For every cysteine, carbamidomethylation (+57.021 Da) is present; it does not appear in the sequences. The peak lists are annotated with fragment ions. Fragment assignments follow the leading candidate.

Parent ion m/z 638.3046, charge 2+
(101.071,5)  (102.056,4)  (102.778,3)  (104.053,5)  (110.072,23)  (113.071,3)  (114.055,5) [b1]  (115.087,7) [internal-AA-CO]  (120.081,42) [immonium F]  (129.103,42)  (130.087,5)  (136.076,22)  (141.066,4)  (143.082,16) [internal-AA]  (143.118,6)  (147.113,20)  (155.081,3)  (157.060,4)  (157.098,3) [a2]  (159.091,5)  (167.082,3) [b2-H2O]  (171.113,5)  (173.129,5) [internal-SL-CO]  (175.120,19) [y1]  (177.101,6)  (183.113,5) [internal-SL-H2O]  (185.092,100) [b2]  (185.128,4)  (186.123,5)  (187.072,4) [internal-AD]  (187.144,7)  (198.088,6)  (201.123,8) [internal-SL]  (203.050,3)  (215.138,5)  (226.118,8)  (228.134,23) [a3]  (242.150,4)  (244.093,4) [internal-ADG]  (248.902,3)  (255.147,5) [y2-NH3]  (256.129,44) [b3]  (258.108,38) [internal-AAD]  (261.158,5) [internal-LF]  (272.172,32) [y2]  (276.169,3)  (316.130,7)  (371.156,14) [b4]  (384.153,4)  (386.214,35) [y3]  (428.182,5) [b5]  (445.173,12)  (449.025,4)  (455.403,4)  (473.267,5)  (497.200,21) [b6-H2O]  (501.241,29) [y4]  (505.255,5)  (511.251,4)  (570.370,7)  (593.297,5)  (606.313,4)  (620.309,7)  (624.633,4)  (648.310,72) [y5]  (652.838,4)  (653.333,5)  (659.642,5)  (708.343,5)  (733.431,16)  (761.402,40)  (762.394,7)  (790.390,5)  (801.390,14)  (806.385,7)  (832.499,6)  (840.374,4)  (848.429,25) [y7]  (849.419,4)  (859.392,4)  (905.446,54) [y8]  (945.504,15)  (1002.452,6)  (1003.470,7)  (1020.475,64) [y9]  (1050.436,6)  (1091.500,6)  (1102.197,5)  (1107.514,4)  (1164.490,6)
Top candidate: [+42.0106]-AAADGSLFDNPR (confident, 99%)
Mods: acetylation on the N-terminus | Elemental formula: C54H82N16O20 | Calculated monoisotopic mass: 1274.5891 Da | Error: +4.3 ppm | Share of listed intensity explained: 60% | From protein: ATP-dependent DNA helicase DDX31 (DDX31, Q9H8H2) | Position in protein: 107-118 | Protein's organism: Homo sapiens | Residues the ladder does not order: S6-L7

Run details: Sample origin: Homo sapiens. Recorded for this sample: strain: HEK293T; material: cells. Method used for fragmentation: HCD.